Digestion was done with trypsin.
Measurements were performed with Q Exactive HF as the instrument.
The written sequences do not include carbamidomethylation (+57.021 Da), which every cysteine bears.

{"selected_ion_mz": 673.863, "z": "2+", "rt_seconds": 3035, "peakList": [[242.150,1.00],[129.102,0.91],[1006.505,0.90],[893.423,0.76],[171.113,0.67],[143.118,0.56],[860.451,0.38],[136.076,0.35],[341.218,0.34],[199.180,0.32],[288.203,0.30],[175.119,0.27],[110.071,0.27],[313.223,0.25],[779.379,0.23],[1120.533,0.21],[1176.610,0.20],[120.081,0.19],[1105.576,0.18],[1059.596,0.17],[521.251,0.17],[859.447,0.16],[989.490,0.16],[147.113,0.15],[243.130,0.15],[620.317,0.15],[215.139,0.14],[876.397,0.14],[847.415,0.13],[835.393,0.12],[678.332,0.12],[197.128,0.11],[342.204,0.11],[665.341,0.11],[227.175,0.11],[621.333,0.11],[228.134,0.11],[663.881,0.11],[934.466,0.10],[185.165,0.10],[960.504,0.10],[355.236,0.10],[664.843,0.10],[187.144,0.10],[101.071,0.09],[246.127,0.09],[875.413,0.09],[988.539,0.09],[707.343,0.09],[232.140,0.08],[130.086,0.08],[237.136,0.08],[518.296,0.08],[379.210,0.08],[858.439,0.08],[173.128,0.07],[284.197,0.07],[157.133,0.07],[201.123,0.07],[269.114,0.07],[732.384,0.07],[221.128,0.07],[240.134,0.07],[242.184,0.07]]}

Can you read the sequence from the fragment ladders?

The neutral mass is 1345.711 Da for the 2+ precursor at m/z 673.863.

The y ions, taken from the C-terminus, build up from water plus a proton (19.018):
y1 175.119: +156.101 = R
y2 232.140: +57.021 = G
y3 379.210: +147.070 = F
y(n) 678.332: +299.122 = a gap of unknown composition
y(n) 779.379: +101.047 = T
y(n) 893.423: +114.044 = N
y(n) 1006.505: +113.082 = L/I
y(n) 1105.576: +99.071 = V
y(n) 1176.610: +71.034 = A
Last y ion to whole peptide (MH+): 170.11 = a gap that may be A + V, or G + L/I (this step gives no order)

Starting from a proton (1.007), the b series reads from the N-terminus:
b2 171.113: +170.106 = a gap that may be A + V, or G + L/I (this step gives no order)
b3 242.150: +71.037 = A
b4 341.218: +99.068 = V

Combined: <gap 170.106>AVLNT<gap 299.122>FGR. These steps give only the mass of each gap. Any L could be I.

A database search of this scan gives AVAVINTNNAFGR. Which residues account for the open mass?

AV weighs 170.106, for the gap of 170.106.
NNA weighs 299.123, for the gap of 299.122.
Its calculated mass is 1345.710 Da, and the precursor gives 1345.711.

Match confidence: high, 99%
Ions assigned:
120.081  Imm-F
143.118  a2
171.113  b2
175.119  y1
228.134  internal IN
232.140  y2
242.150  b3
284.197  internal AVI
313.223  a4
341.218  b4
379.210  y3
678.332  y6
779.379  y7
875.413  y8-H2O
876.397  y8-NH3
893.423  y8
1006.505  y9
1105.576  y10
1176.610  y11